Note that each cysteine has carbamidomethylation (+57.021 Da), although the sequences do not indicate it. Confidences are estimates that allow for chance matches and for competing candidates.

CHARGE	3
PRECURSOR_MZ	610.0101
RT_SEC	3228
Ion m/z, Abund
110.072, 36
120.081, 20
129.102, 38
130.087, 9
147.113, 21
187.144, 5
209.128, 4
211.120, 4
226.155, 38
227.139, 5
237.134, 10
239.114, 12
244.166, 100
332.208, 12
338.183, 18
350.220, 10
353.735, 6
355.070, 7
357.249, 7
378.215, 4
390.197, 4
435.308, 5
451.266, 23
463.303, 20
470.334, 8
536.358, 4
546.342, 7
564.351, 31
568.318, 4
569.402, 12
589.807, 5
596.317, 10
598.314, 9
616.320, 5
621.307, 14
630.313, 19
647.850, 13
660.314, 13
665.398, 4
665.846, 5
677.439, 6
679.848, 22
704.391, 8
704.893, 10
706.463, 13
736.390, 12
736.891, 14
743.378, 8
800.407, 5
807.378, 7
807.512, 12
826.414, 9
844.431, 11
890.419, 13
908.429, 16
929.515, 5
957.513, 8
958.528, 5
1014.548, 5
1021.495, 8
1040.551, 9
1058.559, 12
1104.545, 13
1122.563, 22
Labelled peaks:
147.113 → y1+
244.166 → y2+
357.249 → y3+
470.334 → y4+
569.402 → y5+
706.463 → y6+
353.735 → y6++
807.512 → y7+
660.314 → b5+
807.378 → b6+
908.429 → b7+
1122.563 → b9+
630.313 → b10++
679.848 → b11++
736.390 → b12++
129.102 → y1-H2O+
130.087 → y1-NH3+
226.155 → y2-H2O+
227.139 → y2-NH3+
596.317 → b5-CH4SO+
844.431 → b7-CH4SO+
890.419 → b7-H2O+
957.513 → b8-CH4SO+
1058.559 → b9-CH4SO+
1104.545 → b9-H2O+
621.307 → b10-H2O++
211.120 → TH-CO internal
237.134 → HV internal
239.114 → TH internal
338.183 → THV internal
350.220 → HVL internal
451.266 → ITHV internal
463.303 → HVLI internal
110.072 → H immonium
120.081 → F immonium
736.891 → b12++ iso1
Candidate: LM(ox)RNEFTITHVLIPK - 99%
Chemical formula: C83H138N22O22S | Theoretical neutral mass: 1827.0077 Da | Bond coverage: 10 of 14 | Protein match: STAM-binding protein (STAMBP, O95630) | Order taken from the database: L1-E5

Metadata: The sample derives from Homo sapiens. Cleavage enzyme: trypsin. Peptides were fragmented with HCD.